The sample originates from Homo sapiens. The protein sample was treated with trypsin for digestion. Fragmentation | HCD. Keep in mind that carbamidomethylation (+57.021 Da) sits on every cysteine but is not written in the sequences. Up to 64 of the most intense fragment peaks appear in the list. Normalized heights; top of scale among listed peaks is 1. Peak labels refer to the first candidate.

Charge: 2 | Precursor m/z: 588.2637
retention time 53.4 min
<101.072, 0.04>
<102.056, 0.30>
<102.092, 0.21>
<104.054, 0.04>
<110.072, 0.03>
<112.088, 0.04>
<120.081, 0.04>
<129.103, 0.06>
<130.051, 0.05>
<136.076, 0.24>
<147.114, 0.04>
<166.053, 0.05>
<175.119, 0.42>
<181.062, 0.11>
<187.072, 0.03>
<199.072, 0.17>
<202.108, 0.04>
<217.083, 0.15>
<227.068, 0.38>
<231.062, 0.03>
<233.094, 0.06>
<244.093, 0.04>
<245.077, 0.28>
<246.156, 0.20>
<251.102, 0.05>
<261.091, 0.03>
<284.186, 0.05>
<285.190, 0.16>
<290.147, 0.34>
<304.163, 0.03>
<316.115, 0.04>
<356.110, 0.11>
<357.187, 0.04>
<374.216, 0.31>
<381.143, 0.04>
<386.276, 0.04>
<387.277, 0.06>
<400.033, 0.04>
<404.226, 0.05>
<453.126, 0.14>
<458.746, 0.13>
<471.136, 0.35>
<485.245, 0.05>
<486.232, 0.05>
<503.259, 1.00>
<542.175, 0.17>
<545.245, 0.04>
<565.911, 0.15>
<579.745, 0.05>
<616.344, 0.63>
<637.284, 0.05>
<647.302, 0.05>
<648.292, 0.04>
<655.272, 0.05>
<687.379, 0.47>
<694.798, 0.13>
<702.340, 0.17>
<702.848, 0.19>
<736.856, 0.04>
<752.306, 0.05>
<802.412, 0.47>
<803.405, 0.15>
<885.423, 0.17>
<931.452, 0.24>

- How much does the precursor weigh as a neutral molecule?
  Computed: 1174.513 Da. Method: (m/z − 1.00728) × 2.

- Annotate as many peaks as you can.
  {"175.119": "y1", "246.156": "y2", "374.216": "y3", "503.259": "y4", "616.344": "y5", "687.379": "y6", "802.412": "y7", "931.452": "y8", "245.077": "b2", "357.187": "y3-NH3", "485.245": "y4-H2O", "486.232": "y4-NH3", "227.068": "b2-H2O", "356.110": "b3-H2O", "471.136": "b4-H2O", "542.175": "b5-H2O", "102.056": "a1", "217.083": "a2", "187.072": "int(DA)", "316.115": "int(EDA)", "101.072": "immonium Q", "112.088": "immonium R-NH3"}

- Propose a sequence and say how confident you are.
  EDEDALEQAR, probability 0.99

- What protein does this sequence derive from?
  Bromodomain-containing protein 4 (BRD4, O60885), residues 1264 to 1273.

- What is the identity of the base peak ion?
  m/z 503.259 is y4: the last 4 residues (EQAR), charge 1+.

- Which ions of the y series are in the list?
  y1, y2, y3, y4, y5, y6, y7 and y8.

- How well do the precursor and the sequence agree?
  Error +2.2 ppm vs. calculated m/z 588.2624.